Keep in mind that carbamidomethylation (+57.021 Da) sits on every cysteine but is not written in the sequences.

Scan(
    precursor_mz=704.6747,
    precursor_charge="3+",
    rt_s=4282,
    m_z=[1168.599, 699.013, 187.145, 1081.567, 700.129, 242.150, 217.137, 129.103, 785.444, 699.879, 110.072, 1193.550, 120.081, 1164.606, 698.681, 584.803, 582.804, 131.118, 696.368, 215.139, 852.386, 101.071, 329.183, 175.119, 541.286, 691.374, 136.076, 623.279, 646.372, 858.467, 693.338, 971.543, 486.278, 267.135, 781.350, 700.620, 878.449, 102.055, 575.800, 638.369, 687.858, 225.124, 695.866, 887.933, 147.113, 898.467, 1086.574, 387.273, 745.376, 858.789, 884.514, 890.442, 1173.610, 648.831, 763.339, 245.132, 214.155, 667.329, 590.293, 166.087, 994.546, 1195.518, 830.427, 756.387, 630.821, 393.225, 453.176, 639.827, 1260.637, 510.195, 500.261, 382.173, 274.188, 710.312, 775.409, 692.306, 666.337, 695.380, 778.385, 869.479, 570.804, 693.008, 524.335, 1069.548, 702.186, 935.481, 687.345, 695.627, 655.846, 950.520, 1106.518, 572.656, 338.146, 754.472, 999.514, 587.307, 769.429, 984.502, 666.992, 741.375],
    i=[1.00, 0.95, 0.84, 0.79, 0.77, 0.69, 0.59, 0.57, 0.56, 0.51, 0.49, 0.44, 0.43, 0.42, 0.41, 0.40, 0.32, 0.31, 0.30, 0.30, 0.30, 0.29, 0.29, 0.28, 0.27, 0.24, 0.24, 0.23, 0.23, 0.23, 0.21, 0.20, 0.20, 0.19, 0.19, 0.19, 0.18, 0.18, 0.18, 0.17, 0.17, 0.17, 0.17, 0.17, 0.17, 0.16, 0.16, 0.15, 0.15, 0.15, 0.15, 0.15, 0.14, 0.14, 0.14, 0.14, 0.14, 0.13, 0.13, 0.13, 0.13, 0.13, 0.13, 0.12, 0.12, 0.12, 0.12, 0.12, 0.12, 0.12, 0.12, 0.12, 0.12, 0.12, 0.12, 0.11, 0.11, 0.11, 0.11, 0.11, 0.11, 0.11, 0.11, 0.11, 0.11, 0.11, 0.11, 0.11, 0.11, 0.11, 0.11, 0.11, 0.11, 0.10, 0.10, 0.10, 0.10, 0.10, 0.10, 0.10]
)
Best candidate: (+42.01)-ASHDGISAASSDSVFNHLVR
Reliability: very high, 99%
Also possible: n/a
Elemental formula: C89H138N28O32 | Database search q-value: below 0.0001
Marked peaks:
110.072 immonium H
120.081 immonium F
175.119 y1
274.188 y2
329.183 int(GISA)
338.146 b3
382.173 b8-18^2+
387.273 y3
393.225 y6^2+
453.176 b4
486.278 y8^2+
510.195 b5
524.335 y4
587.307 y10^2+
623.279 b6
630.821 y11^2+
638.369 y5
666.337 y12^2+
666.992 y19^3+
667.329 y19^3+ iso1
692.306 b7-18
693.338 y13-17^2+
698.681 p-18^3+
699.013 p-18^3+ iso1
710.312 b7
745.376 y14^2+
763.339 b8-18
781.350 b8
785.444 y6
830.427 y16^2+
852.386 b9
884.514 y7
887.933 y17^2+
971.543 y8
1069.548 y9-17
1086.574 y9
1173.610 y10
1260.637 y11

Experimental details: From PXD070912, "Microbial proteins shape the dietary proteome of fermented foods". Recorded for this sample: material: tempeh; extract: SDS lysate, S-Trap tryptic peptides. Proteins were proteolysed with trypsin. Peptides were fragmented with HCD and the spectra were recorded on Orbitrap Exploris 480.